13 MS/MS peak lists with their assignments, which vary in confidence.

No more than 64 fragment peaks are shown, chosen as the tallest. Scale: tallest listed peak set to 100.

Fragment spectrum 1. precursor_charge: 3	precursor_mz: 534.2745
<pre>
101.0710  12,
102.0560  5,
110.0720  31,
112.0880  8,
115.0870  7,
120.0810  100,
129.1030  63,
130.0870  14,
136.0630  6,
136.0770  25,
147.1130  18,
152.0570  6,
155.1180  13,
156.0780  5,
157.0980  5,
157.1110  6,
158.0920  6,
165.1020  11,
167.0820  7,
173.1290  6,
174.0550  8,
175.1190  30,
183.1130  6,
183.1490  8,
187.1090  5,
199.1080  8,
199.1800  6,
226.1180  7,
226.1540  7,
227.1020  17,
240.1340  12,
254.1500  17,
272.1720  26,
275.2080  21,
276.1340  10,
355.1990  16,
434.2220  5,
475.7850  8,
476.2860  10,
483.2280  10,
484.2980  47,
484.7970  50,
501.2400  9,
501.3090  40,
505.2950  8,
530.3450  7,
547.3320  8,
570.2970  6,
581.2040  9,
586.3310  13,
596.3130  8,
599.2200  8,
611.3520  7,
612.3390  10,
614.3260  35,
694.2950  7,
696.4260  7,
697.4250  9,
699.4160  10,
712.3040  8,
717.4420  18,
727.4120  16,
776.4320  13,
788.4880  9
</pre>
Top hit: S(ph)RSSTLIFQPEKK
Confidence: unlikely
Alternative assignments: SRS(ph)STLIFQPEKK (unlikely); SRSS(ph)TLIFQPEKK (unlikely); SRSST(ph)LIFQPEKK (unlikely)
Fragment ions, taking the likeliest candidate: imm(F) (120.0810), y1-H2O (129.1030), y4 (501.3090), b6-H3PO4 (614.3260), y2 (275.2080), y1 (147.1130), b7-H3PO4 (727.4120), int(PEK) (355.1990), y1-NH3 (130.0870), y6 (776.4320), imm(Q) (101.0710), y5-NH3 (612.3390), b5-H3PO4 (501.2400), b5-H2O (581.2040), b6 (712.3040), imm(R-NH3) (112.0880), b5 (599.2200), b6-H2O (694.2950), y5-H2O (611.3520), imm(E) (102.0560)

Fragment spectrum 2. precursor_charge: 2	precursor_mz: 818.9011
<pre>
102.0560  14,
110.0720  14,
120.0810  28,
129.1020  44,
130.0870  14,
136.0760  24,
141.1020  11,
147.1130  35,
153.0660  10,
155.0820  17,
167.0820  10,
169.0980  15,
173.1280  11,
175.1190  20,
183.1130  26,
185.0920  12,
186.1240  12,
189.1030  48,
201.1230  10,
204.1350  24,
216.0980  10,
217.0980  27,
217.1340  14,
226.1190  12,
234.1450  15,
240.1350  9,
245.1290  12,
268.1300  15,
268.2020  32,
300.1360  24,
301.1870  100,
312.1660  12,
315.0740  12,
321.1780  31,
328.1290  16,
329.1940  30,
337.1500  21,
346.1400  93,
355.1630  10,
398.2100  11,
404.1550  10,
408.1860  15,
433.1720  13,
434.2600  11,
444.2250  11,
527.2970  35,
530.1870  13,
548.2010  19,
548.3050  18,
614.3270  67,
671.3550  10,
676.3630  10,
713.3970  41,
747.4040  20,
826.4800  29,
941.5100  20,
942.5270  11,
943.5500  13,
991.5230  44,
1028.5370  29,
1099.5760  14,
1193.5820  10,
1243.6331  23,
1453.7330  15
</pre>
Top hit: LS(ph)IGSASDIVSPTPGR
Confidence: likely
Alternative assignments: LSIGS(ph)ASDIVSPTPGR (unlikely)
Fragment ions, taking the likeliest candidate: y6 (614.3270), y7 (713.3970), y5 (527.2970), y3 (329.1940), y10 (1028.5370), y8 (826.4800), b2-H3PO4 (183.1130), y13 (1243.6331), y1 (175.1190), y9 (941.5100), y11 (1099.5760), y3-NH3 (312.1660), int(GSA) (216.0980)

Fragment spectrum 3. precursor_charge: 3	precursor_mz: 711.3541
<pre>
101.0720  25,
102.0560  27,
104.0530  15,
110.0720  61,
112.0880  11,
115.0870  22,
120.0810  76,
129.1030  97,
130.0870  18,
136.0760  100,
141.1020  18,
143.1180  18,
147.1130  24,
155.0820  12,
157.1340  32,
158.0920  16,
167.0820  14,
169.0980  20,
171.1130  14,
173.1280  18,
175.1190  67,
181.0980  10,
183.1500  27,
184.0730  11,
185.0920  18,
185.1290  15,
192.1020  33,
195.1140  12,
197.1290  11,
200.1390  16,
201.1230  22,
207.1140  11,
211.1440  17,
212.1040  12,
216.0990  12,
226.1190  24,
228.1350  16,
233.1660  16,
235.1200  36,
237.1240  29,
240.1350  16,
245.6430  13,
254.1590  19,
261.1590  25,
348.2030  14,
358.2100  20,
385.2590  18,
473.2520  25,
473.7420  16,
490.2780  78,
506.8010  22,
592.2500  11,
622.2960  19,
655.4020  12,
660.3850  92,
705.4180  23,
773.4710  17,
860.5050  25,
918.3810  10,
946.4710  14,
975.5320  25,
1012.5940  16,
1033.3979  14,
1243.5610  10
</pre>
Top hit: ALSSGHS(ph)PLNLDSLGLPAFR
Confidence: possible
Alternative assignments: ALSS(ph)GHSPLNLDSLGLPAFR (unlikely); ALS(ph)SGHSPLNLDSLGLPAFR (unlikely)
Fragment ions, taking the likeliest candidate: y6 (660.3850), y4 (490.2780), imm(F) (120.0810), y1 (175.1190), imm(H) (110.0720), a2 (157.1340), y8 (860.5050), y4-NH3 (473.2520), y9 (975.5320), b7-H3PO4 (622.2960), y7 (773.4710), b10-H3PO4(2+) (473.7420), y1-NH3 (158.0920), b2 (185.1290), b10-H3PO4 (946.4710), y4(2+) (245.6430), imm(R-NH3) (112.0880)

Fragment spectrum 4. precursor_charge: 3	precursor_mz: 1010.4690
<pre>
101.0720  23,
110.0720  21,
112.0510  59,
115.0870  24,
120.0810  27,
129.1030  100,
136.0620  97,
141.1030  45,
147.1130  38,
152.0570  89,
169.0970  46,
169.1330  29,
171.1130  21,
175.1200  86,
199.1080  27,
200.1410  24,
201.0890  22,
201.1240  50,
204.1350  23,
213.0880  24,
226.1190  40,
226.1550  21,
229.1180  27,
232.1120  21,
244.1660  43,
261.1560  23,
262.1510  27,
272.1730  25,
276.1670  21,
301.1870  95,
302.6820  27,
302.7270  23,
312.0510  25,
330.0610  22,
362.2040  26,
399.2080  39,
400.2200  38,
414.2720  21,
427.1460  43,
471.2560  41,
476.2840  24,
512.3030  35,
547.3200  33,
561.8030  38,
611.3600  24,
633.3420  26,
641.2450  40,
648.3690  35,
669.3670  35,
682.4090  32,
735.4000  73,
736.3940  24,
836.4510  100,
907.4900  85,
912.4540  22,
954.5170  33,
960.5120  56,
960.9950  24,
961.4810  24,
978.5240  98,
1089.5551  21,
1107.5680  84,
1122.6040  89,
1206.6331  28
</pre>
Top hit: AKEAAPT(ph)PVTSEDSETEVEAATSTASLTR
Confidence: unlikely
Alternative assignments: AKEAAPTPVTS(ph)EDSETEVEAATSTASLTR (unlikely); AKEAAPTPVT(ph)SEDSETEVEAATSTASLTR (unlikely); AKEAAPTPVTSEDS(ph)ETEVEAATSTASLTR (unlikely)
Fragment ions, taking the likeliest candidate: y8 (836.4510), y10 (978.5240), a3 (301.1870), y1 (175.1200), y9 (907.4900), y11 (1107.5680), y7 (735.4000), y10-H2O (960.5120), b5 (471.2560), b4 (400.2200), y6 (648.3690), y5 (547.3200), y12 (1206.6331), y4 (476.2840), b2 (200.1410), y2 (276.1670), y11-H2O (1089.5551)

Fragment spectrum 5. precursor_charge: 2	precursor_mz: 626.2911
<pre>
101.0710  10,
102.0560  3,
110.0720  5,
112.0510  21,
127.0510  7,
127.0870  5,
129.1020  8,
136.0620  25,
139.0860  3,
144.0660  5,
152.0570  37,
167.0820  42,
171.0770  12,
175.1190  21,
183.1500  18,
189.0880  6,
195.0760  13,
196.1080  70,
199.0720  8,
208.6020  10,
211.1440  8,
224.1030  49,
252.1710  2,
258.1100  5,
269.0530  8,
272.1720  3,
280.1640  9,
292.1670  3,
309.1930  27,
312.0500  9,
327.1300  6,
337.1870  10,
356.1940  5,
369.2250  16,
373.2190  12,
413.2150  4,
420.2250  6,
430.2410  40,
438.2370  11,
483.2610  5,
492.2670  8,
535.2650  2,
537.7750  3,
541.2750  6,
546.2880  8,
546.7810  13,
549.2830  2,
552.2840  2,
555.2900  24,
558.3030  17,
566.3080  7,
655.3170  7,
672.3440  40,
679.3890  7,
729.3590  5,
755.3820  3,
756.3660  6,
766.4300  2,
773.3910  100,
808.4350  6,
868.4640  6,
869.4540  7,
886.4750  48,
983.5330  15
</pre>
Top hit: TS(ph)PLTNQGPTR
Confidence: probable
Alternative assignments: T(ph)SPLTNQGPTR (unlikely)
Fragment ions, taking the likeliest candidate: y7 (773.3910), y8 (886.4750), y6 (672.3440), y4 (430.2410), y1 (175.1190), int(PL-CO) (183.1500), y5 (558.3030), y9 (983.5330), b2-H3PO4 (171.0770), y3 (373.2190), imm(Q) (101.0710), b2 (269.0530), int(PL) (211.1440), y9(2+) (492.2670), y6-NH3 (655.3170), y8-NH3 (869.4540), y5-NH3 (541.2750), y7-NH3 (756.3660), y8-H2O (868.4640), y9-H2O(2+) (483.2610), y3-NH3 (356.1940), y4-NH3 (413.2150), y7-H2O (755.3820)

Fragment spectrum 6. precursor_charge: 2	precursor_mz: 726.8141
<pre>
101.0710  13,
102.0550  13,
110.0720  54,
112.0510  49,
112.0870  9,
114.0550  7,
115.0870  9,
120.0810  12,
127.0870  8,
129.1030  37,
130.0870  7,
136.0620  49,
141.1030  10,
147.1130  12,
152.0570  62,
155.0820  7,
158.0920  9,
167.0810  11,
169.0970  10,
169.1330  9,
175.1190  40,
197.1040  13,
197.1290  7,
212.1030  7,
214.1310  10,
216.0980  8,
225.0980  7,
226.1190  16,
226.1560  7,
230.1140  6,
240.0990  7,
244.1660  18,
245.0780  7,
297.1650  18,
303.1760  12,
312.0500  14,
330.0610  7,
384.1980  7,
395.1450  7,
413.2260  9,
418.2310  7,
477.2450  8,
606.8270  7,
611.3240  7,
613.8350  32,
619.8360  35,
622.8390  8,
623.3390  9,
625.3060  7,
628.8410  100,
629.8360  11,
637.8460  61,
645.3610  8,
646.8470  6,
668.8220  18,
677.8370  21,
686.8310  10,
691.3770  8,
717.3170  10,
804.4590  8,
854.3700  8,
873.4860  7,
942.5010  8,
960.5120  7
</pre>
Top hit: GRT(ph)SS(ph)LTINSTR
Confidence: likely
Alternative assignments: GRT(ph)S(ph)SLTINSTR (unlikely)
Fragment ions, taking the likeliest candidate: y1 (175.1190), parent-H3PO4(2+) (677.8370), b3-H3PO4 (297.1650), b2-NH3 (197.1040), b2 (214.1310), imm(R-NH3) (112.0870), y1-NH3 (158.0920), y6 (691.3770), y4 (477.2450), y7 (804.4590), y8-H3PO4 (873.4860), y9-H3PO4 (960.5120), b3 (395.1450), b4-H3PO4 (384.1980)

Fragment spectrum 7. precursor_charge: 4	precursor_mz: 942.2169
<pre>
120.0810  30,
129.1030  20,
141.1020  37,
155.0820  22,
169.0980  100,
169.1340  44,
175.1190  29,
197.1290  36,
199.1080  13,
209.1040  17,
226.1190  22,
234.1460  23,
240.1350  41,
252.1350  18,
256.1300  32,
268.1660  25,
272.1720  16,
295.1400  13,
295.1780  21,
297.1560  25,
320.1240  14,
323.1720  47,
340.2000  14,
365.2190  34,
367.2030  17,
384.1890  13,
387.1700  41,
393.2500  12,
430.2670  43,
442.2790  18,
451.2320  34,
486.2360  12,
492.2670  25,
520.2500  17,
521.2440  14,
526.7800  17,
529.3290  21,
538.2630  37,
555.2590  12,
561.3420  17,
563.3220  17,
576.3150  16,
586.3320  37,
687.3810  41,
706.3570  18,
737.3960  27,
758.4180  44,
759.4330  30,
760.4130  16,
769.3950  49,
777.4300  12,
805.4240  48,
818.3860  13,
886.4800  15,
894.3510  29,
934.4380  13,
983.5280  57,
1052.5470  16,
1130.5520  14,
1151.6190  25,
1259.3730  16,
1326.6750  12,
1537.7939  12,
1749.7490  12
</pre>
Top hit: FDGFTPTPAPVPVPGPAQSPAVPAAM(ox)VS(ph)PQATGSGPIR
Confidence: probable
Fragment ions: y10 (983.5280), y16-H3PO4(2+) (769.3950), int(PGPA) (323.1720), y8 (758.4180), y7 (687.3810), int(PAA) (240.1350), int(PAAM(ox)) (387.1700), int(PGPAQS) (538.2630), y6 (586.3320), int(PGPAQ) (451.2320), int(PAPV) (365.2190), int(SPA) (256.1300), imm(F) (120.0810), y1 (175.1190), y10(2+) (492.2670), int(PAQ) (297.1560), int(APV) (268.1660), y12-H3PO4 (1151.6190), int(GPA) (226.1190), int(PGP) (252.1350), y4 (442.2790), y11-H3PO4(2+) (526.7800), int(PAPVPV) (561.3420), int(PTPAPV) (563.3220), y11-H3PO4 (1052.5470), y12-H3PO4(2+) (576.3150), y9 (886.4800), b3 (320.1240), b11 (1130.5520), y16(2+) (818.3860), b9 (934.4380), int(PAQS) (384.1890), y16-H3PO4 (1537.7939), int(PVPV) (393.2500), b13 (1326.6750), int(PAAM(ox)V) (486.2360)

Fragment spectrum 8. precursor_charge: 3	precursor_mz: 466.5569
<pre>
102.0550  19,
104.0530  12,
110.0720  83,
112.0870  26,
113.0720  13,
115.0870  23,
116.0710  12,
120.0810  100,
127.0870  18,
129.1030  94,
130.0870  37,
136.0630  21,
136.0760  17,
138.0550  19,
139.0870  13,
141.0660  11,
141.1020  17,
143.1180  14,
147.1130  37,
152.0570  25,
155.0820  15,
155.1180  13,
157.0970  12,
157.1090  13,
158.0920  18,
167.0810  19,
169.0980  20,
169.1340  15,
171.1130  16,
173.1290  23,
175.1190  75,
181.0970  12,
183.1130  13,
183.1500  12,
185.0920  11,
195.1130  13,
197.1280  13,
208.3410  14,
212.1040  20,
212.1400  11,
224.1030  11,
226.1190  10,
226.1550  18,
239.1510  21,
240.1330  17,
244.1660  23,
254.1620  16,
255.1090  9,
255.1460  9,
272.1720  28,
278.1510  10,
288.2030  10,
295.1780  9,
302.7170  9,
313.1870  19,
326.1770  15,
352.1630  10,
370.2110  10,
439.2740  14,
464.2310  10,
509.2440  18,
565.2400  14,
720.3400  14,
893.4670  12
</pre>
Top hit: KGDHAPNIPGS(ph)PK
Confidence: confident
Fragment ions: y1-H2O (129.1030), imm(H) (110.0720), y1-NH3 (130.0870), y1 (147.1130), y2 (244.1660), b2-NH3 (169.0980), y3-H3PO4 (313.1870), b5 (509.2440), y2-H2O (226.1550), b7 (720.3400), y5 (565.2400), y3-H3PO4(2+) (157.0970), b7-NH3(2+) (352.1630), y4-H3PO4 (370.2110)

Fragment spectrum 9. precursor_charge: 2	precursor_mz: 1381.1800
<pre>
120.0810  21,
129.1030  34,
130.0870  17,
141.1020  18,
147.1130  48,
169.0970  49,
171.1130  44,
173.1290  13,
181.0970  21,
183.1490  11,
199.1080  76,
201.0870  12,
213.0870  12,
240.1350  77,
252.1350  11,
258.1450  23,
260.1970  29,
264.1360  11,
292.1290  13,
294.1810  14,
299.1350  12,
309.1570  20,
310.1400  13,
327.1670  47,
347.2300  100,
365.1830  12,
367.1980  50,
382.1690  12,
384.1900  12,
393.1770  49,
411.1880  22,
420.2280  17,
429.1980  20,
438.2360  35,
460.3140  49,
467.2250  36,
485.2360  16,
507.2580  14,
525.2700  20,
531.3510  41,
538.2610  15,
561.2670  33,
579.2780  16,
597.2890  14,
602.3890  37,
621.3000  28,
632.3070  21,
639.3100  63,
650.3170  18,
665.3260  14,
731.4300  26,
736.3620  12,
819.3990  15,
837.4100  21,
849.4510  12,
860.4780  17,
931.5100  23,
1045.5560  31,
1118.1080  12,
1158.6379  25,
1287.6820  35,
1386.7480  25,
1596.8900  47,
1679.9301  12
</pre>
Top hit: (ac)-STPTPAASGTAT(ph)PIVELNAEEAALSLK
Confidence: likely
Alternative assignments: (ac)-STPTPAAS(ph)GTATPIVELNAEEAALSLK (unlikely); (ac)-STPTPAASGT(ph)ATPIVELNAEEAALSLK (unlikely)
Fragment ions, taking the likeliest candidate: y3 (347.2300), int(PAA) (240.1350), int(PTPA) (367.1980), y4 (460.3140), y1 (147.1130), int(PAAS) (327.1670), y15 (1596.8900), y5 (531.3510), y6 (602.3890), y12 (1287.6820), int(PTPAA) (438.2360), y1-H2O (129.1030), y10 (1045.5560), y2 (260.1970), y7 (731.4300), y13 (1386.7480), y11 (1158.6379), y9 (931.5100), b4-H2O (411.1880), int(PTPAAS) (525.2700), b4 (429.1980), b7-H2O (650.3170), y8 (860.4780), y1-NH3 (130.0870), b6-H2O (579.2780), int(PAASGT) (485.2360), b6 (597.2890), b3-H2O (310.1400), b2-H2O (213.0870), y23-H3PO4(2+) (1118.1080), int(PAASG) (384.1900), y16-H3PO4 (1679.9301)

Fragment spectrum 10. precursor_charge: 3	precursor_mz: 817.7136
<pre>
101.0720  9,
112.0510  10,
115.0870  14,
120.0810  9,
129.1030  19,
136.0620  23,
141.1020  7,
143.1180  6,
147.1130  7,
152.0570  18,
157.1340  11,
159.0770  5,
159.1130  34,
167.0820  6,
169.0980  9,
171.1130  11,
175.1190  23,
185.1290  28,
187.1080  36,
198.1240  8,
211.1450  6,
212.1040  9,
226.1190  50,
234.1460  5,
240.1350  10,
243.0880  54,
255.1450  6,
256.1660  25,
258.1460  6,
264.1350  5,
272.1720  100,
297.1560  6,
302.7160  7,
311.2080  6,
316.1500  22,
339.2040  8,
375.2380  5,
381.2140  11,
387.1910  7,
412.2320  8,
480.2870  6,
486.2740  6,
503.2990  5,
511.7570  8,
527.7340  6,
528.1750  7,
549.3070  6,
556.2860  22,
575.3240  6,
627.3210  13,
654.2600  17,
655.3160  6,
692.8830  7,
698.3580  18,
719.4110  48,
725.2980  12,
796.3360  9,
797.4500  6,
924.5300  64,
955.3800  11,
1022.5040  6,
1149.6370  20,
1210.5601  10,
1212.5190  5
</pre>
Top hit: ALAPPSPSPSVGSVAS(ph)AVAAGSGT(ph)PR
Confidence: possible
Alternative assignments: ALAPPSPS(ph)PSVGSVASAVAAGSGT(ph)PR (unlikely); ALAPPS(ph)PSPSVGSVASAVAAGSGT(ph)PR (unlikely); ALAPPSPSPSVGS(ph)VASAVAAGSGT(ph)PR (unlikely)
Fragment ions, taking the likeliest candidate: y2 (272.1720), b2 (185.1290), b3 (256.1660), y1 (175.1190), y6-H3PO4 (556.2860), y8-H3PO4 (698.3580), y6 (654.2600), y7-H3PO4 (627.3210), y7 (725.2980), a2 (157.1340), int(SVA-H2O) (240.1350), y8 (796.3360), y4-H3PO4 (412.2320), int(SVA) (258.1460), y2-NH3 (255.1450)

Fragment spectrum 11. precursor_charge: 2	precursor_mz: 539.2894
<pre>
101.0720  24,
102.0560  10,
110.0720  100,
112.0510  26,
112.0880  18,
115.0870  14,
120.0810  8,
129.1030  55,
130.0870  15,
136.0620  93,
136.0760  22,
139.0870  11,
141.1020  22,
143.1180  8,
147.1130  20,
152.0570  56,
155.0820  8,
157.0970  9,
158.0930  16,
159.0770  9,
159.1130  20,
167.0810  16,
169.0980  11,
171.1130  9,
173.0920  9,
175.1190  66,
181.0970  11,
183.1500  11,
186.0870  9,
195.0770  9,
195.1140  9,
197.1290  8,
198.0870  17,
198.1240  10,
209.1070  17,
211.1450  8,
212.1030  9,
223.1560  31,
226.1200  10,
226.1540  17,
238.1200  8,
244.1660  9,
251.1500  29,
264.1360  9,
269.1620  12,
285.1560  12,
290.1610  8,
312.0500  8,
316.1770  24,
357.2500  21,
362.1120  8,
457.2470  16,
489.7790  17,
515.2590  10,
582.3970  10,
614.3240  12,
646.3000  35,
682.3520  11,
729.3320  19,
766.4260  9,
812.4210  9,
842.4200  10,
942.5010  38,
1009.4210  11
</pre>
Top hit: AGSVT(ph)PKPLK
Confidence: likely
Alternative assignments: AGS(ph)VTPKPLK (unlikely)
Fragment ions, taking the likeliest candidate: y1-H2O (129.1030), a2 (101.0720), y3 (357.2500), y1 (147.1130), b3-H2O (198.0870), y1-NH3 (130.0870), y5 (582.3970)

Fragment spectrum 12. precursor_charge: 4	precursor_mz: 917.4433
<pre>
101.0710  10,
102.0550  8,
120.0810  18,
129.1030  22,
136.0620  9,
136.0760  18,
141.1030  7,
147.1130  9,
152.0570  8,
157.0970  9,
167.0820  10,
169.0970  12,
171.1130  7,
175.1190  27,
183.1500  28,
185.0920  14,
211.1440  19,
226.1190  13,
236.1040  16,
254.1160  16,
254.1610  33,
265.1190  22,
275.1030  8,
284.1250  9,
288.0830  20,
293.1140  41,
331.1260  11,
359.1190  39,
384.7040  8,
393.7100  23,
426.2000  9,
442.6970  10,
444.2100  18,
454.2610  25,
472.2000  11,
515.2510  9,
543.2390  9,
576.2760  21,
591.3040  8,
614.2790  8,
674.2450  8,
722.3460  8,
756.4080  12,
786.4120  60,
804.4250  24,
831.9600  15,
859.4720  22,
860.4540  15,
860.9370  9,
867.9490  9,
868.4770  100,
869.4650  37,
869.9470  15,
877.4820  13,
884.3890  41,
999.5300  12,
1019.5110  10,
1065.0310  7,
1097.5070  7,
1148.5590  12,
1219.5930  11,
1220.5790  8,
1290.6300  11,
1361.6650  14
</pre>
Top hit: EYVPGEKKPLAQQQETSQSPSSVAGGVPLS(ph)GTSSR
Confidence: unlikely
Alternative assignments: EYVPGEKKPLAQQQETSQSPSSVAGGVPLSGT(ph)SSR (unlikely); EYVPGEKKPLAQQQETSQSPSSVAGGVPLSGTSS(ph)R (unlikely); EYVPGEKKPLAQQQETSQSPSSVAGGVPLSGTS(ph)SR (unlikely)
Fragment ions, taking the likeliest candidate: y8-H3PO4 (786.4120), b2 (293.1140), y8 (884.3890), y1 (175.1190), y8-H3PO4(2+) (393.7100), a2 (265.1190), y6-H3PO4 (576.2760), imm(Y) (136.0760), b21-NH3(2+) (1148.5590), y11-H3PO4 (999.5300), y8(2+) (442.6970), imm(Q) (101.0710), int(PGE) (284.1250), b2-H2O (275.1030), a1 (102.0550), y6 (674.2450), y11 (1097.5070), b19(2+) (1065.0310)

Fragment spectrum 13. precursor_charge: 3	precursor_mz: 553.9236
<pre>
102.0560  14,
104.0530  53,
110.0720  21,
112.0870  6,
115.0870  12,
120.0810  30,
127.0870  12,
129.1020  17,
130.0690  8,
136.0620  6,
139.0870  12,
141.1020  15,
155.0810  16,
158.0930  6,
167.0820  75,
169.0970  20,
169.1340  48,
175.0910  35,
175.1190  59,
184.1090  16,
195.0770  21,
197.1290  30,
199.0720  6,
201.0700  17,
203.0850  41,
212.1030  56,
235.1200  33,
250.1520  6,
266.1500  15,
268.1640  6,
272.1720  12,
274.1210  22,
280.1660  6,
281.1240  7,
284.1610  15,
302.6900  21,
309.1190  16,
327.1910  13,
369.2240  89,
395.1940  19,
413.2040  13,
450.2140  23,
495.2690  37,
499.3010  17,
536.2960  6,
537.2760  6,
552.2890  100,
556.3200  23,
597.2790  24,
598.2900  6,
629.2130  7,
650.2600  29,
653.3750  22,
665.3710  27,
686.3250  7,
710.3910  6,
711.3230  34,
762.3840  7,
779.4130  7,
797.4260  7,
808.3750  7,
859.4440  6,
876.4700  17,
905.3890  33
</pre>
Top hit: MAAPVSEPNLGGS(ph)PPR
Confidence: confident
Fragment ions: y6-H3PO4 (552.2890), y3 (369.2240), y1 (175.1190), imm(M) (104.0530), b2 (203.0850), y5-H3PO4 (495.2690), a2 (175.0910), y6 (650.2600), y7-H3PO4 (665.3710), b3 (274.1210), y9-H3PO4 (876.4700), int(PVS-H2O) (266.1500), int(PVS) (284.1610), imm(E) (102.0560), int(PVSE) (413.2040), y2 (272.1720), y8-H3PO4 (779.4130), b7 (686.3250), imm(R-NH3) (112.0870), int(APV) (268.1640), y1-NH3 (158.0930)

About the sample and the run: Derived from Neurospora crassa. Proteins were subjected to digestion with trypsin. Data were collected on Q Exactive.